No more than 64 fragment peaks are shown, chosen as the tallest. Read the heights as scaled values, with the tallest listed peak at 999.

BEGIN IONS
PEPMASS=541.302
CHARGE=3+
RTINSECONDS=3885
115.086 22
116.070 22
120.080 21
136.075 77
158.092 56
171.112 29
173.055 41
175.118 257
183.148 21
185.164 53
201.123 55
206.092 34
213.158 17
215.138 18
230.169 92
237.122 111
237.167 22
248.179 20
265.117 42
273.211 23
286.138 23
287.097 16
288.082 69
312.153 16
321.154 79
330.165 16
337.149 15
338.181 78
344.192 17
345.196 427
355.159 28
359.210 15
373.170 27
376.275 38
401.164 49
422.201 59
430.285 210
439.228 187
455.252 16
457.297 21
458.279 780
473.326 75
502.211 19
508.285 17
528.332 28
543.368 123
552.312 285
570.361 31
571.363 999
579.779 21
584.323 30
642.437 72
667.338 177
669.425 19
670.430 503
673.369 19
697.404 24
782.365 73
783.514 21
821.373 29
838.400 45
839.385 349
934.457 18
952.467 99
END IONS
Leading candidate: [+229.1629]-DIIVIGN[+0.9840]DITYR
Estimated confidence: 99%
Elemental formula: C70[13C]4H121N16[15N]O23; Monoisotopic mass: 1620.8926 Da; Share of listed intensity explained: 88%; Backbone bonds with an ion: 11 of 11; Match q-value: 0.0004; Species: Mus musculus; Observed mass: 1620.884 Da; Residues whose order the peaks leave open: none
Matched peaks:
* 175.12 = y1
* 338.18 = y2
* 439.23 = y3
* 552.31 = y4
* 667.34 = y5
* 782.37 = y6
* 839.39 = y7
* 952.47 = y8
* 345.20 = b1
* 458.28 = b2
* 571.36 = b3
* 670.43 = b4
* 783.51 = b5
* 158.09 = y1-NH3
* 321.15 = y2-NH3
* 422.20 = y3-NH3
* 821.37 = y7-H2O
* 934.46 = y8-H2O
* 430.29 = a2
* 543.37 = a3
* 642.44 = a4
* 171.11 = int. IG
* 173.06 = int. GN[+0.9840]
* 185.16 = int. IV-CO
* 213.16 = int. IV
* 215.14 = int. IT
* 237.12 = int. TY-CO
* 265.12 = int. TY
* 286.14 = int. IGN[+0.9840]
* 288.08 = int. GN[+0.9840]D
* 312.15 = int. DIT-H2O
* 330.17 = int. DIT
* 401.16 = int. IGN[+0.9840]D
* 136.08 = immonium Y
* 230.17 = cleaved tag

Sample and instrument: The sample under study is from Mus musculus. Experimental condition: material: CD4+ T cell blasts; extract: streptavidin affinity purification; mixed: p110δ-AviTag vs control pull-down, unstimulated vs TCR-stimulated. The protease here was trypsin. Instrument = Q Exactive Plus; fragmentation = HCD.